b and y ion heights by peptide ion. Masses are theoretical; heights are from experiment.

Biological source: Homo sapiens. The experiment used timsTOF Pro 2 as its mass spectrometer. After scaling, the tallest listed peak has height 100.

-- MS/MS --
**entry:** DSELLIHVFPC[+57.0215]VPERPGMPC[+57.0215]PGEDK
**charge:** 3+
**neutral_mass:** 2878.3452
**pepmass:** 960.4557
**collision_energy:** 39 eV
mass/charge,Relative intensity,Annotation
445.19,100,b4
545.26,40,y5
558.28,28,b5
576.31,27,b10++
656.32,59,b11++
671.36,38,b6
705.29,40,y6
735.33,64,y13++
802.34,27,y7
907.49,45,b8
933.38,10,y8
986.94,51,y17++
990.40,40,y9
1036.47,39,y18++
1054.56,27,b9
1105.00,32,y19++
1161.55,54,y20++
1568.72,20,y14

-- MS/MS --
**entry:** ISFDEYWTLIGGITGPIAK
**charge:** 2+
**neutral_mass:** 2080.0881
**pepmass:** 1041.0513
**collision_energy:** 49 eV
mass/charge,Relative intensity,Annotation
428.29,54,y4
463.22,53,b4
485.31,39,y5
586.36,100,y6
592.26,44,b5
699.44,35,y7
755.32,33,b6
756.46,50,y8
813.48,49,y9
926.57,48,y10
941.40,18,b7
1039.65,43,y11
1042.45,16,b8
1140.70,37,y12
1155.54,21,b9
1268.62,50,b10
1326.78,17,y13
1489.84,22,y14

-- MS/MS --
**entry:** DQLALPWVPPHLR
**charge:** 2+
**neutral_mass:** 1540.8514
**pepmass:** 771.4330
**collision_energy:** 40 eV
mass/charge,Relative intensity,Annotation
357.18,100,b3
428.21,68,b4
541.30,62,b5
619.37,78,y5
638.35,31,b6
718.44,5,y6
904.52,36,y7
1001.57,45,y8
1020.55,23,b9

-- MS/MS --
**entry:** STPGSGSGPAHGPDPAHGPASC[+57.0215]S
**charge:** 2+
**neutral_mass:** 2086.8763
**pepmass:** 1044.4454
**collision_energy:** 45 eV
mass/charge,Relative intensity,Annotation
266.08,60,y2
353.11,67,y3
430.19,85,b5
521.20,38,y5
574.25,29,b7
578.22,61,y6
715.28,53,y7
883.37,41,y9
993.44,39,b12
1152.47,47,y12
1205.52,100,b14
1373.61,43,b16

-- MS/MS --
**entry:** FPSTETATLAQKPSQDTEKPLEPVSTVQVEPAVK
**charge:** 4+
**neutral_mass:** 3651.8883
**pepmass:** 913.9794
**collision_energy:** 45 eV
mass/charge,Relative intensity,Annotation
245.13,100,b2
246.18,52,y2
317.22,50,y3
414.27,60,y4
543.31,40,y5
627.36,56,y12++
638.33,70,b12++
642.38,53,y6
663.30,28,b6
734.34,49,b7
770.44,59,y7
794.40,62,b15++
796.95,52,y15++
835.38,38,b8
851.92,61,b16++
948.47,23,b9
966.96,46,b18++
970.56,13,y9
1019.50,32,b10
1057.59,36,y10
1147.56,32,b11
1189.63,44,y22++
1253.67,48,y23++
1253.71,37,y12
1275.66,13,b12

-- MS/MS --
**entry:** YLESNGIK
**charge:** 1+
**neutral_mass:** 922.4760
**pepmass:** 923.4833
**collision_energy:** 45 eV
mass/charge,Relative intensity,Annotation
277.15,60,b2
317.22,100,y3
431.26,70,y4
518.29,90,y5
647.34,58,y6
664.29,48,b6
777.38,46,b7

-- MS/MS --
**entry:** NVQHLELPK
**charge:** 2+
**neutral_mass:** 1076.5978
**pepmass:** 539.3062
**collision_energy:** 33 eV
mass/charge,Relative intensity,Annotation
244.17,100,y2
357.25,81,y3
479.24,73,b4
486.29,56,y4
592.32,63,b5
599.38,84,y5
721.36,40,b6
736.44,85,y6
834.45,71,b7

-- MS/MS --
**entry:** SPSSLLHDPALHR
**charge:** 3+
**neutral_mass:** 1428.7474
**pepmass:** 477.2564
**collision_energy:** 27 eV
mass/charge,Relative intensity,Annotation
272.12,24,b3
312.18,37,y2
361.70,44,b7++
423.22,25,y7++
425.26,30,y3
472.24,17,b5
496.30,26,y4
503.25,33,b10++
536.31,26,y9++
579.82,37,y10++
593.35,61,y5
623.34,74,y11++
628.33,100,b12++
671.86,69,y12++
708.38,19,y6
837.41,24,b8
845.44,33,y7
958.52,25,y8